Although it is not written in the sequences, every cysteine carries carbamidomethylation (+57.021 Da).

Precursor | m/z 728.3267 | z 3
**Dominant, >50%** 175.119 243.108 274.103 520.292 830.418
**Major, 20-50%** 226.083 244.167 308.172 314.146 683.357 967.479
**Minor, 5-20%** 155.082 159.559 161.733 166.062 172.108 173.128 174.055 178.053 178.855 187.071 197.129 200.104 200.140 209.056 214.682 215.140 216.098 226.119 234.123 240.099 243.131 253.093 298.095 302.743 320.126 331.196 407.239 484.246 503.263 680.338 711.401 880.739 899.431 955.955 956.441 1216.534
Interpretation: NQAVCHDYDIHFYPTFR
P(correct): 90%
Elemental formula: C99H135N27O28S
Calculated mass: 2181.9691 Da
Explained intensity: 53%
Backbone bonds with an ion: 7 of 16
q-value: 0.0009
From protein: Sulfhydryl oxidase 2 (QSOX2, Q6ZRP7)
Neutral mass: 2181.958 Da
Order not shown by the fragments: N1-Q2, V4-I10, P14-F16
Identified fragments:
QA-28 internal: 172.108
y1: 175.119
QA internal: 200.104
b2-17: 226.083
b2: 243.108
HD internal: 253.093
CH internal: 298.095
b3: 314.146
y7^2: 484.246
y4-17: 503.263
y4: 520.292
y5: 683.357
y6: 830.418
y7: 967.479

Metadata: The sample was taken from Homo sapiens. Cleavage enzyme: trypsin. Tandem mass spectra were obtained on Q Exactive. The peak lists were processed by MaxQuant, which moves fragments of known charge to their 1+ m/z.